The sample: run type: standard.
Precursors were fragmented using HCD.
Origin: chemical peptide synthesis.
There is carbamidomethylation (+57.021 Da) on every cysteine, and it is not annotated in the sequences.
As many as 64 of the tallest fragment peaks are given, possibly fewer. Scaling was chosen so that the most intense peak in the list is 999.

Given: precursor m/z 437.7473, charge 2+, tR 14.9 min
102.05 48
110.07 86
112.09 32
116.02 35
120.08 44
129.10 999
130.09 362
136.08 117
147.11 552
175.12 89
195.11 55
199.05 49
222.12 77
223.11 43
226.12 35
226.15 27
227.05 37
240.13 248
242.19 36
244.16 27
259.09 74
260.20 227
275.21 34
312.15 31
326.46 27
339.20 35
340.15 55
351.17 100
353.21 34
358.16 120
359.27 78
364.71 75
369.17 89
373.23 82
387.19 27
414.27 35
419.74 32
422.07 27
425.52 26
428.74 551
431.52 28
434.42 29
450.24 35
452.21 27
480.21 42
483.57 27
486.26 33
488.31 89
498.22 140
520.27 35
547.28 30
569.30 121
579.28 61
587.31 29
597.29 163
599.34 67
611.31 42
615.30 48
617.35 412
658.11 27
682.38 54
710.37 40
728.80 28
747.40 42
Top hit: EKEEVIK, 0.99
Mods: none
Formula: C38H67N9O14
Error: -0.8 ppm
Backbone bonds with an ion: 6 of 6
Measured neutral mass: 873.480 Da
Peak assignments:
a1 102.05
y1-H2O 129.10
y1-NH3 130.09
y1 147.11
b2-H2O 240.13
y2-H2O 242.19
int EE 259.09
y2 260.20
int EEV-H2O 340.15
int EEV 358.16
y3 359.27
y6-NH3^2 364.71
b3-H2O 369.17
y6^2 373.23
b3 387.19
parent-H2O^2 428.74
int KEEV 486.26
y4 488.31
b4-H2O 498.22
a5 587.31
b5-H2O 597.29
y5-H2O 599.34
b5 615.30
y5 617.35
b6-H2O 710.37